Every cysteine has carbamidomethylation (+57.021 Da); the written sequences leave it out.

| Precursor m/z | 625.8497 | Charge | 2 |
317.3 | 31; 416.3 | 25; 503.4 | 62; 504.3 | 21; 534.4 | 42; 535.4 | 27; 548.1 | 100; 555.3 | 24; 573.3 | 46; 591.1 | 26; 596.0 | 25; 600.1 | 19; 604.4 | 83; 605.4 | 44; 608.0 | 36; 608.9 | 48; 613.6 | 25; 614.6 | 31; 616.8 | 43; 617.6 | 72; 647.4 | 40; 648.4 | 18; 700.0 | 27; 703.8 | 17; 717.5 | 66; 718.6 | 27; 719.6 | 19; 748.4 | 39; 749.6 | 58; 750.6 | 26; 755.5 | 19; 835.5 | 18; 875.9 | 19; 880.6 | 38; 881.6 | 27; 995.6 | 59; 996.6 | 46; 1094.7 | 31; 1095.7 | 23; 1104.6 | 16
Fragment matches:
* 317.3 = y3 +GLK
* 416.3 = y4 +V
* 503.4 = y5 +S
* 604.4 = y6 +T
* 717.5 = y7 +L
* 880.6 = y8 +Y
* 995.6 = y9 +D
* 1094.7 = y10 +V
* 548.1 = y10^2+
* 534.4 = b5
* 647.4 = b6 +L
* 748.4 = b7 +T
* 835.5 = b8 +S
* 1104.6 = b11 +VGL
* 616.8 = precursor-H2O^2+
* 504.3 = y5 isotope
* 605.4 = y6 isotope
* 648.4 = b6 isotope
* 718.6 = y7 isotope
* 881.6 = y8 isotope
* 996.6 = y9 isotope
* 1095.7 = y10 isotope
Peptide candidates:
#1 GVVDYLTSVGLK, probability 99%
PTMs: none | Intensity explained: 61% | Cleavages seen: 9 of 11 | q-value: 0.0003 | Source protein: Uncharacterized protein (CHLRE_16g651550v5, A8J9F6) | Residues: 114-125 | Taxon: Chlamydomonas reinhardtii

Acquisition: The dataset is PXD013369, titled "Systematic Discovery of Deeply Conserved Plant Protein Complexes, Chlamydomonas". The sample was sourced from Chlamydomonas reinhardtii. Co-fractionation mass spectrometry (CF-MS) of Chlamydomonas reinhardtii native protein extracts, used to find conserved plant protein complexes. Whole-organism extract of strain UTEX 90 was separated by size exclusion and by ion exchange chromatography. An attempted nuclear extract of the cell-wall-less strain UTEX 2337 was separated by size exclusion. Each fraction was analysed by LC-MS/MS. Conditions of this sample: run type: fraction series; strain: UTEX 2337 (cell wall-less); material: whole cells; extract: nuclear extract (CelLytic PN kit); method: size exclusion fractionation (BioSep-SEC-s4000), Orbitrap Fusion; fraction: 34. Protein digestion was performed with trypsin. The fragment scans are low resolution (about ±0.5 m/z).